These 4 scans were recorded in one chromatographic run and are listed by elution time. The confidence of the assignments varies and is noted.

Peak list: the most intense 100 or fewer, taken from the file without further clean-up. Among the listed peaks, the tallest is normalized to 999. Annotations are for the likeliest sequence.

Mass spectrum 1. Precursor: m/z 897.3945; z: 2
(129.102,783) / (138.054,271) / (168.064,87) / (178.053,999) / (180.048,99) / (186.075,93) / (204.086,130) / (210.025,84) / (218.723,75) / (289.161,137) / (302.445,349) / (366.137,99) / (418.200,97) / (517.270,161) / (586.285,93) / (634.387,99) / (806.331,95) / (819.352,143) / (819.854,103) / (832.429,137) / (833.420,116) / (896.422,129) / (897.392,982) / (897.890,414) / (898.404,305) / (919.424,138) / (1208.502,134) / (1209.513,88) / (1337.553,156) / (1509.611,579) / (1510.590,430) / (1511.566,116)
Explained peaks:
a2	129.102
y2	289.161
y3	418.200
y4	517.270
b6	586.285
y6	806.331
y13^2	819.352
y13^2+i	819.854
p^2	897.392
p^2+i	897.890
y7	919.424
y9	1208.502
y9+i	1209.513
y10	1337.553
y12	1509.611
Top hit: GVKGDEC(+57.02)Q(+0.98)LC(+57.02)EVENR
Confidence in the match: firm, 99%
Alternative assignments: -
Precursor error: +1.4 ppm | Explained intensity: 53% | Precursor neutral mass: 1792.774 Da

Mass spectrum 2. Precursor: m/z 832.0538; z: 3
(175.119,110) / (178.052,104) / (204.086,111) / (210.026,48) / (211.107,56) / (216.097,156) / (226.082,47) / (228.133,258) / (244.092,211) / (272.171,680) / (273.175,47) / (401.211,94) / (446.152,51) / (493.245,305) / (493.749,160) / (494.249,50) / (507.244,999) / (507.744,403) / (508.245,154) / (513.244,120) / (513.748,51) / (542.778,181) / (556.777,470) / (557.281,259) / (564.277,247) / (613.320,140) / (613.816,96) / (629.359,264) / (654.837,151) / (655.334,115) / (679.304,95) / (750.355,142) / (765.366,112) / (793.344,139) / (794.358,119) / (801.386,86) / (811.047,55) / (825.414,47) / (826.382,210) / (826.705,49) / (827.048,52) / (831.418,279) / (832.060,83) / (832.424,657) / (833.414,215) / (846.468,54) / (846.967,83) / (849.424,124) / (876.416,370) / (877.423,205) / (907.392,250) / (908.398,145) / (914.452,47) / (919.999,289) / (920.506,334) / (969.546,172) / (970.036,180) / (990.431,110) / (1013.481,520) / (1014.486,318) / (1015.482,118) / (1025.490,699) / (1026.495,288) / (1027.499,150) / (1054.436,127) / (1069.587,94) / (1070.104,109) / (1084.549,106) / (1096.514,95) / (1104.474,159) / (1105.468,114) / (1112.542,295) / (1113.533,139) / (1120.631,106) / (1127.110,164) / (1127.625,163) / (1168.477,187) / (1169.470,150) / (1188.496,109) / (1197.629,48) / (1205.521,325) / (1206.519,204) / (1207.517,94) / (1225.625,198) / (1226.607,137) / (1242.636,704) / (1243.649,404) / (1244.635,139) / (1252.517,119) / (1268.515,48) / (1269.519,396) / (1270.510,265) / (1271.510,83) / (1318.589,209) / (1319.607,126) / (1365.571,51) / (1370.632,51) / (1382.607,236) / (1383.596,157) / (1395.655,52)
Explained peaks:
y1	175.119
a2	216.097
b2-18	226.082
b2	244.092
y2	272.171
y2+i	273.175
y3	401.211
b8^2	507.244
b8^2+i	507.744
b8^2+2i	508.245
b9^2	556.777
b9^2+i	557.281
y4	564.277
b10^2	613.320
b10^2+i	613.816
b11-18^2	654.837
b11-18^2+i	655.334
y5	679.304
y6	793.344
p-17^3	826.382
b7	876.416
b7+i	877.423
y7	907.392
y7+i	908.398
y8-64	990.431
b8	1013.481
b8+i	1014.486
b8+2i	1015.482
y8	1054.436
a9	1084.549
y9-64	1104.474
y9-64+i	1105.468
b9	1112.542
y9	1168.477
y9+i	1169.470
a10	1197.629
y10-64	1205.521
y10-64+i	1206.519
y10-64+2i	1207.517
b10	1225.625
y10	1269.519
y11-17	1365.571
y11	1382.607
Top hit: DQTIRFDHVITNM(+15.99)NNN(+0.98)YEPR
Confidence in the match: firm, 98%
Alternative assignments: -
Precursor error: +2.1 ppm | Explained intensity: 50% | Precursor neutral mass: 2493.140 Da

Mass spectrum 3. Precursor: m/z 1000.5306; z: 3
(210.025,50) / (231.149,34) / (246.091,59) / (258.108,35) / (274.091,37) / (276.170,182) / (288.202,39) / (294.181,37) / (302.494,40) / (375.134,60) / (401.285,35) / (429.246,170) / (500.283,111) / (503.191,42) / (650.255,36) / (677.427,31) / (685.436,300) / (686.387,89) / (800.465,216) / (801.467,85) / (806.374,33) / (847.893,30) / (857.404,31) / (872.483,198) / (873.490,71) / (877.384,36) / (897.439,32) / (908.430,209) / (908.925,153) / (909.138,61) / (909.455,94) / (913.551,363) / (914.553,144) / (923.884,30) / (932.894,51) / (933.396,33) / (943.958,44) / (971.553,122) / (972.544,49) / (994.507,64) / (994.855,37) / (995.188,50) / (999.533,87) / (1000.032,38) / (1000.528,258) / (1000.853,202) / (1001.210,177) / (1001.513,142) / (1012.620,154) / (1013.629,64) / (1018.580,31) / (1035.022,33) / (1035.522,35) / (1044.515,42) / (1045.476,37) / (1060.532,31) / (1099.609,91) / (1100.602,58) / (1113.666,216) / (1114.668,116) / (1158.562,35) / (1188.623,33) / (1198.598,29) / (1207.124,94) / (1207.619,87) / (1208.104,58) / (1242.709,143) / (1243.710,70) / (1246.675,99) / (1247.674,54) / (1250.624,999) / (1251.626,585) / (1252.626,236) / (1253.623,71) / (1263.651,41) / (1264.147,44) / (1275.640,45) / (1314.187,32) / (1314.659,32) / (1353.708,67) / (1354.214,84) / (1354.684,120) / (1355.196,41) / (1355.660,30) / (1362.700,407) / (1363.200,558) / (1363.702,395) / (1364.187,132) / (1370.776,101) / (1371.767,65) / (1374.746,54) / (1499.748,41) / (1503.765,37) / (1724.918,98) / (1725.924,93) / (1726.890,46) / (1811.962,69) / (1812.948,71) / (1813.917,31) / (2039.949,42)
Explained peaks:
QQ(+0.98) internal	258.108
b2	276.170
y2	288.202
b5^2	294.181
y3	401.285
y6	685.436
y7	800.465
y7+i	801.467
y8	913.551
y8+i	914.553
b16^2	943.958
p-18^3	994.507
p-17^3	994.855
p-17^3+i	995.188
p^3	1000.528
p^3+i	1000.853
y9	1012.620
y9+i	1013.629
b18-18^2	1035.022
b18-18^2+i	1035.522
b9	1060.532
y10	1113.666
y10+i	1114.668
b10	1188.623
y21-17^2	1198.598
y21^2	1207.124
y21^2+i	1207.619
y11	1242.709
y11+i	1243.710
y22^2	1263.651
y22^2+i	1264.147
b11	1275.640
y23^2	1314.187
y24-18^2	1353.708
y24-18^2+i	1354.214
b12-18	1354.684
b12-17	1355.660
y24^2	1362.700
y24^2+i	1363.200
y24^2+2i	1363.702
y12	1370.776
y15	1724.918
y15+i	1725.924
y16	1811.962
Top hit: FKPTLSQQ(+0.98)Q(+0.98)KSPEQQETVLDGNLIIR
Confidence in the match: speculative, 35%
Alternative assignments: FKPTLSQ(+0.98)Q(+0.98)QKSPEQQETVLDGNLIIR, speculative, 30%; FKPTLSQ(+0.98)QQ(+0.98)KSPEQQETVLDGNLIIR, speculative, 30%
Precursor neutral mass: 2998.570 Da

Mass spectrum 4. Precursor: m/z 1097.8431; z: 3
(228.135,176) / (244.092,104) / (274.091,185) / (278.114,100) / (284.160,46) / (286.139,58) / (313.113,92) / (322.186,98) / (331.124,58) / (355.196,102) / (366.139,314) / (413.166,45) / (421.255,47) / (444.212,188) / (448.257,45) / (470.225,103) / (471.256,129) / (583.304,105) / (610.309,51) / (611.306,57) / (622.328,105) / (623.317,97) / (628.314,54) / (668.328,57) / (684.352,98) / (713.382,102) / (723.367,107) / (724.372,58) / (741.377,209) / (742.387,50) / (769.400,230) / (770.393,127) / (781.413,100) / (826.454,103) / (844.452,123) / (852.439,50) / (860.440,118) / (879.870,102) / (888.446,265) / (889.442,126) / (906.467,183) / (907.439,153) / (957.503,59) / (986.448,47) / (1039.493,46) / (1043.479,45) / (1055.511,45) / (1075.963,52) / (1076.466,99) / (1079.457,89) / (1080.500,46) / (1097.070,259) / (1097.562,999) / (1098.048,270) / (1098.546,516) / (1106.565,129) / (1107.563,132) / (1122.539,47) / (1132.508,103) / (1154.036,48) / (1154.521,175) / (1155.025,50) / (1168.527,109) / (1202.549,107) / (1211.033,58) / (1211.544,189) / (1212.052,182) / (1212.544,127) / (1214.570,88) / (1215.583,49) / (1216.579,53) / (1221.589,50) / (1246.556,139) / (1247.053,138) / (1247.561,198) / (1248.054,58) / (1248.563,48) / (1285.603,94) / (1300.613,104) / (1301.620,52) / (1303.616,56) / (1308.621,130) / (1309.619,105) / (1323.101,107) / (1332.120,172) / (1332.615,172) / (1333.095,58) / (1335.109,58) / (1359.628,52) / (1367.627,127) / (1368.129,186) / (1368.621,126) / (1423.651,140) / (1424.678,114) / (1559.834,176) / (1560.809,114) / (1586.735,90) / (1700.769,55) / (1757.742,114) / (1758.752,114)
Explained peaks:
b2	228.135
NTD-18 internal	313.113
y2	322.186
NTD internal	331.124
y3	421.255
b4	444.212
b6-18	610.309
y10^2	611.306
y5	622.328
b7-17	668.328
y6	769.400
b8-17	781.413
b9-17	852.439
y7-18	888.446
y7-18+i	889.442
y7	906.467
y18^2	1075.963
y18^2+i	1076.466
y9	1106.565
y9+i	1107.563
y19^2	1132.508
y21-18^2	1202.549
y21^2	1211.544
y21^2+i	1212.052
y21^2+2i	1212.544
y10	1221.589
y23^2	1303.616
y11	1308.621
y11+i	1309.619
y24-18^2	1323.101
y24^2	1332.120
y24^2+i	1332.615
b25^2	1335.109
y25^2	1367.627
y25^2+i	1368.129
y25^2+2i	1368.621
y12	1423.651
y13	1586.735
y14	1700.769
Top hit: LNTDIAGLASAIDM(+15.99)STNYN(+0.98)SDSLHFSNVFR at M+1
Confidence in the match: good, 85%
Alternative assignments: -
Explained intensity: 38% | Precursor neutral mass: 3290.507 Da (M+1 peak)

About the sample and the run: This sample is of Homo sapiens origin. The peptides result from digestion with trypsin. Instrument | Q Exactive HF.